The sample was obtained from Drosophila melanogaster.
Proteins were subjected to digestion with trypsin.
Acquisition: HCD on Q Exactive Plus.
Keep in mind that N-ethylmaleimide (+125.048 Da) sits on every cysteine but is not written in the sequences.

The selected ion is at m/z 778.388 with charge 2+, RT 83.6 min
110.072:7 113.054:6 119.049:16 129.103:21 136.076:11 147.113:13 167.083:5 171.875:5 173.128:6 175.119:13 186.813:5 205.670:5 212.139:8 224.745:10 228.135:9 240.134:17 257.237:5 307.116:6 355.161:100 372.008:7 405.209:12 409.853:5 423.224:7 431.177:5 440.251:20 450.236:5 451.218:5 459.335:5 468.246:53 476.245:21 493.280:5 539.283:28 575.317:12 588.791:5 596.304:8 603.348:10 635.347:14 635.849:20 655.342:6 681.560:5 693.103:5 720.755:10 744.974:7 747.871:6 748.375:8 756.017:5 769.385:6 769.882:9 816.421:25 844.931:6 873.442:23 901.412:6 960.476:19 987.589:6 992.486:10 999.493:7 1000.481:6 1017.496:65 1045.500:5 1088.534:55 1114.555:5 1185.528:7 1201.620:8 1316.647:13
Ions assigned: 147.113 is y1 +K, 405.209 is y4 +GNS, 476.245 is y5 +A, 575.317 is y6 +V, 816.421 is y9 +PGS, 873.442 is y10 +G, 960.476 is y11 +S, 1017.496 is y12 +G, 1088.534 is y13 +A, 1201.620 is y14 +L, 1316.647 is y15 +D, 240.134 is b2 +(+26.02)-VN, 355.161 is b3 +D, 468.246 is b4 +L, 539.283 is b5 +A, 596.304 is b6 +G, 129.103 is y1-H2O, 999.493 is y12-H2O, 450.236 is b4-H2O, 451.218 is b4-NH3, 212.139 is a2, 440.251 is a4, 769.385 is precursor-H2O(2+), 769.882 is precursor-NH3(2+), 228.135 is int VAG
Matches:
  (+26.02)-VNDLAGSGPGSVAGNSK	moderate